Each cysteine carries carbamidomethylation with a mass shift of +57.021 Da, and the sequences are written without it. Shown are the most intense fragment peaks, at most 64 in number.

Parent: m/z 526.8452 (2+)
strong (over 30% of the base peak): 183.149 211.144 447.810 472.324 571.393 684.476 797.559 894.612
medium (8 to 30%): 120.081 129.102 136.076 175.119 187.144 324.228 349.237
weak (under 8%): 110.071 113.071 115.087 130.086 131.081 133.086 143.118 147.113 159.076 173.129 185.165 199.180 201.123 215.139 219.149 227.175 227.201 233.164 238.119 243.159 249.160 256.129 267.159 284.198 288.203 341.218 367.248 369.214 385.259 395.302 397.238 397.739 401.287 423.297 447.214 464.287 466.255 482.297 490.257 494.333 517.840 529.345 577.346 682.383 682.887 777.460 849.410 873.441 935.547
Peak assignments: 175.119: y1+ +R | 288.203: y2+ +I | 401.287: y3+ +L | 472.324: y4+ +A | 571.393: y5+ +V | 684.476: y6+ +L | 797.559: y7+ +L | 894.612: y8+ +P | 447.810: y8++ | 159.076: b2+ +GT | 256.129: b3+ +P | 369.214: b4+ +L | 482.297: b5+ +L | 238.119: b3-H2O+ | 464.287: b5-H2O+ | 131.081: a2+ | 341.218: a4+ | 517.840: precursor-H2O++ | 183.149: PL-CO internal | 199.180: LL-CO internal | 211.144: PL internal | 227.175: LL internal | 284.198: LVA internal | 324.228: PLL internal | 423.297: PLLV internal | 494.333: PLLVA internal
Ranked matches:
  GTPLLVALIR: 99%
PTMs: none
Formula: C49H89N13O12
Monoisotopic mass: 1051.6754 Da
Mass error: +0.5 ppm
Explained intensity: 75%
Bond coverage: 8 of 9
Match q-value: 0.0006
Measured neutral mass: 1051.676 Da
Termini: one end was not made by the enzyme
Residues whose order the peaks leave open: G1-T2

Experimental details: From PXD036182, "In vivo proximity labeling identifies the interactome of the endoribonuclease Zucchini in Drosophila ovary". The sample was sourced from Drosophila melanogaster. Conditions of this sample: material: ovary; genotype: transgenic Zucchini-TurboID; treatment: bait: Zucchini-TurboID; extract: streptavidin-enriched biotinylated peptides. Proteolytic enzyme: trypsin. MS2 spectra: HCD, acquired on Orbitrap Eclipse.